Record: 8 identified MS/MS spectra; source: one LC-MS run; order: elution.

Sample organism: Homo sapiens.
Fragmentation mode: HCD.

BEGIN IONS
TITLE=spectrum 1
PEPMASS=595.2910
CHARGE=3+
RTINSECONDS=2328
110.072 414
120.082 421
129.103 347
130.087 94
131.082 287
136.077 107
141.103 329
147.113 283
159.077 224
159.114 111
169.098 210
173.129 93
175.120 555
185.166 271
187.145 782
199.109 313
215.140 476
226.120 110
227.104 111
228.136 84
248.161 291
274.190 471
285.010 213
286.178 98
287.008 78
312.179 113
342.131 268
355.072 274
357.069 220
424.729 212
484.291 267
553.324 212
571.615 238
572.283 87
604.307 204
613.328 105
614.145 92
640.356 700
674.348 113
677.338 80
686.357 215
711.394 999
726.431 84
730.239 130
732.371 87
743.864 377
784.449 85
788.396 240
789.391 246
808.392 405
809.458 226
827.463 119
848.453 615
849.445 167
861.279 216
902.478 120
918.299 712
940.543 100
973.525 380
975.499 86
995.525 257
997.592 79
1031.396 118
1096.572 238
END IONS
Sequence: APEDFQTFHASLQHR
Estimated confidence: 99%
PTMs: none; Molecular formula: C79H114N24O24; Precursor mass error: +4.1 ppm; Organism: Homo sapiens
Matched peaks: y(6) = 711.39, y(5) = 640.36, y(7) = 848.45, y(1) = 175.12, imm(F) = 120.08, imm(H) = 110.07, y(13)++ = 808.39, y(12)++ = 743.86, a(2) = 141.10, internal-PE-CO = 199.11, internal-AS-CO = 131.08, internal-PED = 342.13, y(8) = 995.53, y(14)+++ = 571.62, y(9) = 1096.57, internal-AS = 159.08, y(11)++ = 686.36, y(4) = 553.32, y(7)++ = 424.73, b(2) = 169.10, y(10)-NH3++ = 604.31, y(2) = 312.18, internal-PE = 227.10

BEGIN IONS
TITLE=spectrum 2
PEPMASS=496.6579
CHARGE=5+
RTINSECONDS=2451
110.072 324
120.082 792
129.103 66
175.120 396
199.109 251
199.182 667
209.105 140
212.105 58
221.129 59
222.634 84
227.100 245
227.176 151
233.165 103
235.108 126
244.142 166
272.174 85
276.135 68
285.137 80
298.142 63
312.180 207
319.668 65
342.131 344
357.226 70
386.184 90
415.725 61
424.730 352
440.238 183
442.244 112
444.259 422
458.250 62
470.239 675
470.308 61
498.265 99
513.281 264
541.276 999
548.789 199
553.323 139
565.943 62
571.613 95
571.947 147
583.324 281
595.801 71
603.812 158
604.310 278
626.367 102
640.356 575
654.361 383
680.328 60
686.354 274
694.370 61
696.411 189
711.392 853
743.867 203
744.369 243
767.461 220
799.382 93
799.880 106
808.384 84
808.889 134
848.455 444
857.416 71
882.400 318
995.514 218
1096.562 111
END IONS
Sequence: LLSRPEAPEDFQTFHASLQHR
Estimated confidence: 99%
PTMs: none; Molecular formula: C110H167N33O33; Precursor mass error: +5.1 ppm; Organism: Homo sapiens
Matched peaks: y(6) = 711.39, imm(F) = 120.08, internal-SRPE = 470.24, a(2) = 199.18, y(5) = 640.36, y(7) = 848.46, y(1) = 175.12, y(7)++ = 424.73, internal-PED = 342.13, imm(H) = 110.07, y(10)-NH3++ = 604.31, y(11)++ = 686.35, y(12)++ isotope = 744.37, y(8) = 995.51, y(2) = 312.18, y(12)++ = 743.87, y(9)++ = 548.79, b(6) = 696.41, y(3) = 440.24, internal-SR = 244.14, y(10)-H2O++ = 603.81, b(2) = 227.18, y(14)+++ isotope = 571.95, internal-HA = 209.11, y(4) = 553.32, y(13)++ isotope = 808.89, y(9) = 1096.56, y(13)-NH3++ = 799.88, y(8)++ = 498.27, y(14)+++ = 571.61, y(13)-H2O++ = 799.38, internal-TFH = 386.18, y(13)++ = 808.38, internal-FH = 285.14, internal-LSR = 357.23, internal-FQ = 276.14, internal-PEA = 298.14, b(4) = 470.31, y(7)-H2O++ = 415.73, y(6)-NH3 = 694.37

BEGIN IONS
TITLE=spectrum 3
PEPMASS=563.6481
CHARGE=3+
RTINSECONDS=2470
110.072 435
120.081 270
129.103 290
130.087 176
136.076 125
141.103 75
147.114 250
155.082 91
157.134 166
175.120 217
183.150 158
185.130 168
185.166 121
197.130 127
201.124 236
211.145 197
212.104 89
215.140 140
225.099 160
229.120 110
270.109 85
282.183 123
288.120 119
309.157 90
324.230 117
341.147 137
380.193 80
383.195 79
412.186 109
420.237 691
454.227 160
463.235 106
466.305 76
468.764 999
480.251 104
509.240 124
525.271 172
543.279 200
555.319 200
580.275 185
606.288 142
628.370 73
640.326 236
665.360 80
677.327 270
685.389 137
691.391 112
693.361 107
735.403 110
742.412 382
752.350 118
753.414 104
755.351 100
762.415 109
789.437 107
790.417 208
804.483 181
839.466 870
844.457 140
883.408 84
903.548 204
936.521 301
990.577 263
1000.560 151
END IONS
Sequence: LAASEAPLPPGGPAEAIK
Estimated confidence: 99%
PTMs: none; Molecular formula: C76H125N19O24; Precursor mass error: +4.7 ppm; Organism: Homo sapiens
Matched peaks: y(10)++ = 468.76, y(9) = 839.47, y(9)++ = 420.24, y(8) = 742.41, y(10) = 936.52, y(1)-H2O = 129.10, y(1) = 147.11, b(6) = 543.28, internal-PL = 211.15, y(1)-NH3 = 130.09, b(6)-H2O = 525.27, b(2) = 185.13, a(2) = 157.13, b(5)-H2O = 454.23, internal-PL-CO = 183.15, y(7) = 685.39, internal-PGGPAE = 509.24, internal-APL = 282.18, internal-ASE = 288.12, b(8)-H2O = 735.40, b(8) = 753.41, internal-PG = 155.08, internal-PPGG = 309.16, internal-PGG = 212.10, internal-ASE-H2O = 270.11, y(14)-NH3++ = 665.36, internal-PGGPA = 380.19, y(6) = 628.37

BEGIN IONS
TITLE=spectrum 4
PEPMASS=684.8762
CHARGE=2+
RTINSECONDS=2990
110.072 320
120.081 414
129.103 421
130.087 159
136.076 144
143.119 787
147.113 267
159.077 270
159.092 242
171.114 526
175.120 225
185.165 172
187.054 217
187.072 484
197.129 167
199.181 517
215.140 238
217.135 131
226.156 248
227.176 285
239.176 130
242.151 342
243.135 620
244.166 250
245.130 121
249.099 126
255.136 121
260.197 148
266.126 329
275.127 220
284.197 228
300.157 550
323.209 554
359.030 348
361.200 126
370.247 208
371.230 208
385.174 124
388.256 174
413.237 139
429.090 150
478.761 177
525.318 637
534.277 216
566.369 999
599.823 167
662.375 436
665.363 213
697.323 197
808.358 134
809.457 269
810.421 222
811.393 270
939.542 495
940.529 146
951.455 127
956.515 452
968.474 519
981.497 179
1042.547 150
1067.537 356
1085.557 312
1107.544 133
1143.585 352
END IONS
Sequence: GILEFFHHQLK
Estimated confidence: 99%
PTMs: none; Molecular formula: C66H97N17O15; Precursor mass error: +2.1 ppm
Matched peaks: a(2) = 143.12, y(4) = 525.32, b(2) = 171.11, y(7) = 956.52, y(5) = 662.38, y(1)-H2O = 129.10, imm(F) = 120.08, y(8)-H2O = 1067.54, imm(H) = 110.07, y(8) = 1085.56, y(1) = 147.11, b(3) = 284.20, y(8)-H2O++ = 534.28, y(3)-NH3 = 371.23, y(3)-H2O = 370.25, b(8) = 981.50, y(7)++ = 478.76, y(3) = 388.26, y(9)++ = 599.82, y(1)-NH3 = 130.09, y(2) = 260.20, b(4) = 413.24

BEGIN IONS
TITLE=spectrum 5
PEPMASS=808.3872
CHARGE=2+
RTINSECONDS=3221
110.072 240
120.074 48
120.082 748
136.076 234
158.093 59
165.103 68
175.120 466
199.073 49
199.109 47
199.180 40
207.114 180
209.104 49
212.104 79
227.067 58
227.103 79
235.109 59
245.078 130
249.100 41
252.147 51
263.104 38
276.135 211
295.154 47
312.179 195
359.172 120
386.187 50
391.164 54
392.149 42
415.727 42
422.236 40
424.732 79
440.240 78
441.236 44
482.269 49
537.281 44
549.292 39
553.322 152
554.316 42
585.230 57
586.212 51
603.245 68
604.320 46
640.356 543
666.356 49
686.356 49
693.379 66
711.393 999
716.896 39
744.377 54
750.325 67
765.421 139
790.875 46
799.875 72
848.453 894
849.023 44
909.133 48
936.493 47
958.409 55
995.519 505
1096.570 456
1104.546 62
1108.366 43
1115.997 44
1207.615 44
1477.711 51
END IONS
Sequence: EDFQTFHASLQHR
Estimated confidence: 99%
PTMs: none; Molecular formula: C71H102N22O22; Precursor mass error: +3.7 ppm; Organism: Homo sapiens
Matched peaks: y(6) = 711.39, y(7) = 848.45, imm(F) = 120.08, y(5) = 640.36, y(8) = 995.52, y(1) = 175.12, y(9) = 1096.57, imm(H) = 110.07, internal-FQ = 276.14, y(2) = 312.18, y(4) = 553.32, b(2) = 245.08, y(7)++ = 424.73, y(3) = 440.24, parent-NH3++ = 799.88, b(5)-H2O = 603.25, y(6)-H2O = 693.38, internal-DF-CO = 235.11, y(1)-NH3 = 158.09, b(2)-H2O = 227.07, b(8)-H2O = 958.41, internal-DFQ = 391.16, internal-TFH = 386.19, internal-HA = 209.10, y(11)++ = 686.36, y(2)-NH3 = 295.15, y(7)-H2O++ = 415.73, b(3) = 392.15, internal-DF = 263.10

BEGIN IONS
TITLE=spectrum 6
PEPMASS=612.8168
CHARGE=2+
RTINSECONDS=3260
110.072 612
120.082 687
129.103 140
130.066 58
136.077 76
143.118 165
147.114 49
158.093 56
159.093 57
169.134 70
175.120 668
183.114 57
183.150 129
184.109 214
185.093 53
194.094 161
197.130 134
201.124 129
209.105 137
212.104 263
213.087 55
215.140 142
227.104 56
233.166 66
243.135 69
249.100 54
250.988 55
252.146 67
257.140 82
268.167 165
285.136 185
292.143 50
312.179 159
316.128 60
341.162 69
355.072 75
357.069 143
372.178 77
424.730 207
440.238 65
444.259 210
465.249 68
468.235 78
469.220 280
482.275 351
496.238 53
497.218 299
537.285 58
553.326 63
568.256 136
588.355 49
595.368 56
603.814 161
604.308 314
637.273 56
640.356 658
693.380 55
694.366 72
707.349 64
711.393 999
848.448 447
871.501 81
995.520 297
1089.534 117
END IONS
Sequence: QTFHASLQHR
Estimated confidence: 99%
PTMs: none; Molecular formula: C53H81N19O15; Precursor mass error: +2.5 ppm; Organism: Homo sapiens
Matched peaks: y(6) = 711.39, imm(F) = 120.08, y(1) = 175.12, y(5) = 640.36, imm(H) = 110.07, y(7) = 848.45, parent-NH3++ = 604.31, b(4)-NH3 = 497.22, y(8) = 995.52, b(2)-H2O = 212.10, y(7)++ = 424.73, internal-FH = 285.14, parent-H2O++ = 603.81, y(2) = 312.18, internal-HA = 209.11, b(5)-NH3 = 568.26, internal-SL = 201.12, internal-FH-CO = 257.14, y(6)-NH3 = 694.37, y(3) = 440.24, y(4) = 553.33, internal-SL-H2O = 183.11, y(1)-NH3 = 158.09, b(2)-NH3 = 213.09, y(6)-H2O = 693.38

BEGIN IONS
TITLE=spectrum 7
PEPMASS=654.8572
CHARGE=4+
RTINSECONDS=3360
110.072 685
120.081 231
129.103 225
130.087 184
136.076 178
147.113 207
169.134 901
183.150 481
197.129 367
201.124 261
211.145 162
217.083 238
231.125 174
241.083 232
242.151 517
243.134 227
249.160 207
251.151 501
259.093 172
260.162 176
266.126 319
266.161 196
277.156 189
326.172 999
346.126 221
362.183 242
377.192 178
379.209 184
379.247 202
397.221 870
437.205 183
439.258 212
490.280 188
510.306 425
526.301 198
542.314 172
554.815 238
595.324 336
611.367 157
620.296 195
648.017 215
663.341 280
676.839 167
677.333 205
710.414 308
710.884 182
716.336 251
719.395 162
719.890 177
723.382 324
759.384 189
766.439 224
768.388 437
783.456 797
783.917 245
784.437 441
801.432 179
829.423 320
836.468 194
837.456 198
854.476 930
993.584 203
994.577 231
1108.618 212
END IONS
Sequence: KHIYLQPIDLSEEPVGSSLLHQL
Estimated confidence: 99%
PTMs: none; Molecular formula: C119H190N30O36; Precursor mass error: +1.4 ppm; Organism: Homo sapiens
Matched peaks: internal-PID = 326.17, y(8) = 854.48, y(3) = 397.22, b(6) = 783.46, imm(H) = 110.07, y(2)-H2O = 242.15, y(4) = 510.31, b(13)++ = 783.92, b(9)++ = 554.82, y(2)-NH3 = 243.13, internal-SEE = 346.13, internal-PIDL = 439.26, b(9) = 1108.62, b(3) = 379.25, y(8)-NH3 = 837.46, b(2) = 266.16, y(8)-H2O = 836.47, y(3)-H2O = 379.21, b(12)-NH3++ = 710.88, imm(Y) = 136.08, b(12)++ isotope = 719.89, y(2) = 260.16, b(4) = 542.31, b(12)++ = 719.40

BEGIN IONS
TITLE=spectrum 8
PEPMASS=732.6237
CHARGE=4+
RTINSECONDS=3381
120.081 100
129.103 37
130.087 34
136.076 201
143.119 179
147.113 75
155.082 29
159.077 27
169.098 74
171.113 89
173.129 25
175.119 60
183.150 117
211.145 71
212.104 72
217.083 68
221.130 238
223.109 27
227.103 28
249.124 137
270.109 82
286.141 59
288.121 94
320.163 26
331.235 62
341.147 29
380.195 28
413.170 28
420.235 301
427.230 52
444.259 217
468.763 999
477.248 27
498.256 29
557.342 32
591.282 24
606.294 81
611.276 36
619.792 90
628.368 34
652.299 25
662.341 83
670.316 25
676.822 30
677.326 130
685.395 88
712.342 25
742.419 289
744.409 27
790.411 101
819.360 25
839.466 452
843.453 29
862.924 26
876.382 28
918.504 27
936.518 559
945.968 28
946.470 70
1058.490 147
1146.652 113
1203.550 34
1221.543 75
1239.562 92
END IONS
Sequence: TFASGPEEGLSYLAASEAPLPPGGPAEAIK
Estimated confidence: 90%
PTMs: none; Molecular formula: C132H203N31O44; Precursor mass error: +1.9 ppm; Organism: Homo sapiens
Matched peaks: y(10)++ = 468.76, y(10) = 936.52, y(9) = 839.47, y(9)++ = 420.24, y(8) = 742.42, a(2) = 221.13, imm(Y) = 136.08, internal-GL-CO = 143.12, b(11)-H2O = 1058.49, b(2) = 249.12, internal-PL-CO = 183.15, y(12) = 1146.65, imm(F) = 120.08, internal-ASE = 288.12, b(12) = 1239.56, internal-GL = 171.11, y(7) = 685.40, internal-ASE-H2O = 270.11, y(1) = 147.11, b(12)-H2O = 1221.54, internal-AP = 169.10, internal-PGG = 212.10, internal-PL = 211.15, internal-SE = 217.08, y(3) = 331.24, y(1)-H2O = 129.10, y(1)-NH3 = 130.09, y(6) = 628.37, internal-GP = 155.08, internal-GPEE = 413.17, internal-PE = 227.10, internal-PGGPA = 380.20, b(9) = 876.38, internal-AS = 159.08, internal-PPGGPA = 477.25, y(10)-H2O = 918.50, b(3) = 320.16, b(8) = 819.36